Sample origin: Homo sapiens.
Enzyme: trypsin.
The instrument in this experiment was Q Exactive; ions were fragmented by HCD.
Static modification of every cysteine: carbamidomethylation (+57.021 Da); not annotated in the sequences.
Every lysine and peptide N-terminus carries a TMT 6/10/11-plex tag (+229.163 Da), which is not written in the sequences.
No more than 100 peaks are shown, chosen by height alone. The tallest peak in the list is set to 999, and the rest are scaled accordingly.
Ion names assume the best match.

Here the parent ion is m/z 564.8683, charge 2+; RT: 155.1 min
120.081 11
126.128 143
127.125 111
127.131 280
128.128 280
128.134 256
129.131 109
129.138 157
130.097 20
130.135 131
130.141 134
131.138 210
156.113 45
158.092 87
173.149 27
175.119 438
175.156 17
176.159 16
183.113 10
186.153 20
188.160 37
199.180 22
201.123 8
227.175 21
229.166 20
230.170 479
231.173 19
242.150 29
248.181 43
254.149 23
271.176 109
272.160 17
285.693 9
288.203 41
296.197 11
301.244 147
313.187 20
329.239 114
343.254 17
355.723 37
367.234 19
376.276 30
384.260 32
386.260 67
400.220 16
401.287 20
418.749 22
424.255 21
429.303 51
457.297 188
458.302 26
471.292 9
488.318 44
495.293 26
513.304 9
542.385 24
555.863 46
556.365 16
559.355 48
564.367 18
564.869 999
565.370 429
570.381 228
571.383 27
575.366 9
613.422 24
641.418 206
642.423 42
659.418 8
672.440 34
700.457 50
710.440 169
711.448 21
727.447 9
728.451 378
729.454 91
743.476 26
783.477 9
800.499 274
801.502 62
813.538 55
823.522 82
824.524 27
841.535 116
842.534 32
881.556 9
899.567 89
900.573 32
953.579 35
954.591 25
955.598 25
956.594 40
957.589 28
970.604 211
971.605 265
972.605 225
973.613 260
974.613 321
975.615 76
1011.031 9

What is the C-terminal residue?
Arginine, symbol R.

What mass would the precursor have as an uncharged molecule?
Applying (m/z − 1.00728) × 2 yields 1127.722 Da.

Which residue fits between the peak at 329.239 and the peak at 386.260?
The difference is 57.021, which corresponds to glycine (G), residue mass 57.021.

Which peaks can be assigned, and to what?
y1 175.119, y2 288.203, y3 401.287, y4 488.318, y5 559.355, y6 672.440, y7 743.476, y8 800.499, b1 329.239, b2 386.260, b3 457.297, b4 570.381, b5 641.418, b6 728.451, b7 841.535, y1-NH3 158.092, y2-NH3 271.176, y3-NH3 384.260, y4-NH3 471.292, y8-NH3 783.477, b6-H2O 710.440, b7-H2O 823.522, a1 301.244, a3 429.303, a4 542.385, a5 613.422, a6 700.457, a7 813.538, precursor-H2O²⁺ 555.863, precursor²⁺ 564.869, int. SL-H2O 183.113, int. LI-CO 199.180, int. SL 201.123, int. LI 227.175, int. GAL 242.150, int. LAS-H2O 254.149, int. LAS 272.160, int. GALA 313.187, whole tag 230.170, tag reporter 126.128, tag reporter 127.125, tag reporter 127.131, tag reporter 128.128, tag reporter 128.134, tag reporter 129.131, tag reporter 129.138, tag reporter 130.135, tag reporter 130.141, tag reporter 131.138, whole tag M+1 231.173, b3 M+1 458.302, precursor-H2O²⁺ M+1 556.365, precursor²⁺ M+1 565.370, b4 M+1 571.383, b5 M+1 642.423, b6-H2O M+1 711.448, b6 M+1 729.454, y8 M+1 801.502, b7-H2O M+1 824.524, b7 M+1 842.534

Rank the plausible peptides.
VGALASLIR
How sure: 0.99
Alternatives: none

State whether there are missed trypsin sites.
Zero missed sites.